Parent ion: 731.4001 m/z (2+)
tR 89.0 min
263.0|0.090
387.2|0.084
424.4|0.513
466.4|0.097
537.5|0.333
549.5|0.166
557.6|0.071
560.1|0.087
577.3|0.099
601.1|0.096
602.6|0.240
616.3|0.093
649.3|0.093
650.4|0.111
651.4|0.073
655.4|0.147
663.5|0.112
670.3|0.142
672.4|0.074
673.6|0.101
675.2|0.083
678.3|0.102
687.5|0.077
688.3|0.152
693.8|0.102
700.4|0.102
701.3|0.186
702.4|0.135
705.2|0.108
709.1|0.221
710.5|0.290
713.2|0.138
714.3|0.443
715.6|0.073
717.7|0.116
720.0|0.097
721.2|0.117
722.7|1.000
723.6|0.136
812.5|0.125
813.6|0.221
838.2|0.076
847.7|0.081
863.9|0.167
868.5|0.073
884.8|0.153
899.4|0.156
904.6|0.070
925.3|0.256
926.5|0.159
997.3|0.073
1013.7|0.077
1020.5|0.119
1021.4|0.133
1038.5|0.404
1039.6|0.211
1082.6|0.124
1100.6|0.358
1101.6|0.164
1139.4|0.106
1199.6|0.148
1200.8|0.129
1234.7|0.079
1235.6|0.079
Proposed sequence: DFVSEAYLITLGK[Label:13C(6)] (weak, 50%) or DFVSEAYLLTLGK[Label:13C(6)] (weak, 50%)
Precursor neutral mass: 1460.786 Da
Labelled peaks, taking the likeliest candidate: 263.0 [b2+] | 424.4 [y4+] | 537.5 [y5+] | 649.3 [b6+] | 650.4 [y6+] | 722.7 [parent-H2O++] | 812.5 [b7+] | 813.6 [y7+] | 884.8 [y8+] | 925.3 [b8+] | 1013.7 [y9+] | 1020.5 [b9-H2O+] | 1038.5 [b9+] | 1039.6 [b9+ isotope] | 1082.6 [y10-H2O+] | 1100.6 [y10+] | 1101.6 [y10+ isotope] | 1199.6 [y11+] | 1200.8 [y11+ isotope] | 1234.7 [b11-H2O+]

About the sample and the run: The analysed material came from Mus musculus. Conditions of this sample: strain: TtT/GF; material: cultured cells; silac mix: vehicle (light) and SB431542 TGFβ receptor I inhibitor (heavy); fraction: fraction 4. The sample was digested using trypsin. Data acquired on LTQ Orbitrap. MS2 resolution: low (0.5 m/z tolerance).